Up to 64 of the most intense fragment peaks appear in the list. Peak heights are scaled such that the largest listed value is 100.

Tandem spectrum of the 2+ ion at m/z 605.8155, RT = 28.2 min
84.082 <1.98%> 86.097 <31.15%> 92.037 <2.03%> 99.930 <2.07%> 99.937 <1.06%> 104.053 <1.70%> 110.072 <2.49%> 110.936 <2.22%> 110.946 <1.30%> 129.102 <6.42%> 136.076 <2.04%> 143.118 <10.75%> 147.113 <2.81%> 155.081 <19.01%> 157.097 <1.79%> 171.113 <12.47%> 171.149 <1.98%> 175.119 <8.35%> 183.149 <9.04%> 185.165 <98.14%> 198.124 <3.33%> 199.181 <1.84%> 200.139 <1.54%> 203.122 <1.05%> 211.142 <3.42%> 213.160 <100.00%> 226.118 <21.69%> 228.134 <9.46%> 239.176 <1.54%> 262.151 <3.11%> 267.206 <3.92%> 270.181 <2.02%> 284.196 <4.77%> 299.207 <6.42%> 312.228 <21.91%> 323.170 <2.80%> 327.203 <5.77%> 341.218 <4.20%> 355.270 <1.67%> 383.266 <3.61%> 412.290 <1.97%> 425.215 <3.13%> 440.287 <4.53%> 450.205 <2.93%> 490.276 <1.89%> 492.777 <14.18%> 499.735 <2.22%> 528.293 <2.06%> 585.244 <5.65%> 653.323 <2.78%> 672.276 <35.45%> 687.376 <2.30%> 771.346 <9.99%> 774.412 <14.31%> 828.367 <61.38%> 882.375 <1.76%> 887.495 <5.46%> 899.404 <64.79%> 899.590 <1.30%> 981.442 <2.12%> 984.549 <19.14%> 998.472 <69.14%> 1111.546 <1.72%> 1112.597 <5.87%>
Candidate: VIVAGVSC(+57.02)YSR
How sure: 99%
Mods: carbamidomethylation on C8
Formula: C52H87N15O16S
Calculated mass: 1209.6176 Da
Mass error: -0.9 ppm
Explained intensity: 78%
Bonds covered: 10 of 10
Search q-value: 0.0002
Measured neutral mass: 1209.616 Da
Order not fixed by the main ion series: none
Peak assignments:
  213.160 b2
  185.165 a2
  998.472 y9
  899.404 y8
  828.367 y7
  672.276 y5
  86.097 L/I immonium
  312.228 b3
  171.113 VA internal
  143.118 VA-CO internal
  771.346 y6
  228.134 VAG internal
  175.119 y1
  129.102 GV-CO internal
  327.203 VAGV internal
  585.244 y4
  284.196 IVA internal
  440.287 b5
  341.218 IVAG internal
  383.266 b4
  425.215 y3
  262.151 y2
  450.205 y8++
  499.735 y9++
  981.442 y9-NH3
  136.076 Y immonium
  412.290 a5
  157.097 GV internal
  882.375 y8-NH3
  1111.546 y10
  355.270 a4

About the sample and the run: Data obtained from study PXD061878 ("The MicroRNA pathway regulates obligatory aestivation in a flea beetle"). The sample is from Psylliodes chrysocephalus. Sample details: material: whole body, adult females (pool of 4). Cleaved with trypsin. Measured on Q Exactive (HCD).